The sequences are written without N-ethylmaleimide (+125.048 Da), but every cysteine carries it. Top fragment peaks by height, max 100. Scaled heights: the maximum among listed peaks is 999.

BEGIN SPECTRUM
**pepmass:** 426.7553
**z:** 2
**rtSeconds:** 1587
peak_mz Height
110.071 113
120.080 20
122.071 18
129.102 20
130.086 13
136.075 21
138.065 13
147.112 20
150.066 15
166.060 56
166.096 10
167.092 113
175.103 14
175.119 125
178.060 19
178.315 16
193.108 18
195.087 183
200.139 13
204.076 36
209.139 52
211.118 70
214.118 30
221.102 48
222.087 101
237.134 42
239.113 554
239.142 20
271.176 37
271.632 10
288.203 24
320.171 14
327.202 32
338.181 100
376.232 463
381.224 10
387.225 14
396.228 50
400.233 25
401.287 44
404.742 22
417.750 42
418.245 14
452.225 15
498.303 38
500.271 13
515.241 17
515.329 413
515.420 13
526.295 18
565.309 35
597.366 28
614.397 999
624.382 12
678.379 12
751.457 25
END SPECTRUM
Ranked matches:
1. THVNIIR, probability 99%
Molecular formula: C37H65N13O10
Mass error: -2.0 ppm
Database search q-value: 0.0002
Ions assigned: y1 = 175.119, y2 = 288.203, y3 = 401.287, y4 = 515.329, y5 = 614.397, y6 = 751.457, y6(2+) = 376.232, b2 = 239.113, b3 = 338.181, b4 = 452.225, b5 = 565.309, y2-NH3 = 271.176, y4-NH3 = 498.303, y5-NH3 = 597.366, b2-H2O = 221.102, b3-H2O = 320.171, a2 = 211.118, prec-H2O(2+) = 417.750, prec-NH3(2+) = 418.245, int(HV-CO) = 209.139, int(VN) = 214.118, int(HV) = 237.134, int(VNI) = 327.202, immonium H = 110.071

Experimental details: The study covers Yarrowia lipolytica and Rhodotorula toruloides. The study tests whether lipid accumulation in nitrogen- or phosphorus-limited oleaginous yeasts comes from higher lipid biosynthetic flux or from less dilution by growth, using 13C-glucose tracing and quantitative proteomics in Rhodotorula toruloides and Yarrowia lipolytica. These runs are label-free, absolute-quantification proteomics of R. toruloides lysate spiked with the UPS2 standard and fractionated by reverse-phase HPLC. The protease used was trypsin. The technique used to fragment the peptides was HCD.